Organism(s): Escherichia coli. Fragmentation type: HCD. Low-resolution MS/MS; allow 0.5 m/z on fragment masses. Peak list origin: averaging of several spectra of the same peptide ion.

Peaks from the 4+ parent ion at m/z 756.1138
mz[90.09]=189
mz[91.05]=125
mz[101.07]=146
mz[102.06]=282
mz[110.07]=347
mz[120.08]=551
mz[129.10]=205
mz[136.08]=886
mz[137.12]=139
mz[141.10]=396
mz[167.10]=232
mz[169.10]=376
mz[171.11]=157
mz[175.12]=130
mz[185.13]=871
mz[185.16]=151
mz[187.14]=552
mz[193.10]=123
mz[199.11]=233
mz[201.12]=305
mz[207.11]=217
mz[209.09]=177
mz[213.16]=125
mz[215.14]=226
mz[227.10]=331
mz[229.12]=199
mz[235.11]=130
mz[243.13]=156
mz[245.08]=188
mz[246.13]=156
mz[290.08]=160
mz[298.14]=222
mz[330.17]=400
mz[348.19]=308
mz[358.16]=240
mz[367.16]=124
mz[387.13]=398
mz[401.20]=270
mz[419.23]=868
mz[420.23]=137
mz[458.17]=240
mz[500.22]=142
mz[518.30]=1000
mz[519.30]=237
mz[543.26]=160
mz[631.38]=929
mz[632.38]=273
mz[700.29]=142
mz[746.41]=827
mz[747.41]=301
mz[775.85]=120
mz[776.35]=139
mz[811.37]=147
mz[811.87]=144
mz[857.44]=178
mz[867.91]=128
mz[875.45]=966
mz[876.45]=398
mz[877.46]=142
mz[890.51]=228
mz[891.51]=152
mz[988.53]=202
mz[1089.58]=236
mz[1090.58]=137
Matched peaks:
227.10,b2 +[+58.0055]-AP
215.14,y1-H2O
209.09,b2-H2O
102.06,a1
199.11,a2
776.35,y13 2+ or y6-H2O
110.07,imm H
120.08,imm F
136.08,imm Y
Match: [+58.0055]-APECIEFANK[+58.0055]HNMALVTIEDLVAYR[+58.0055] 0.45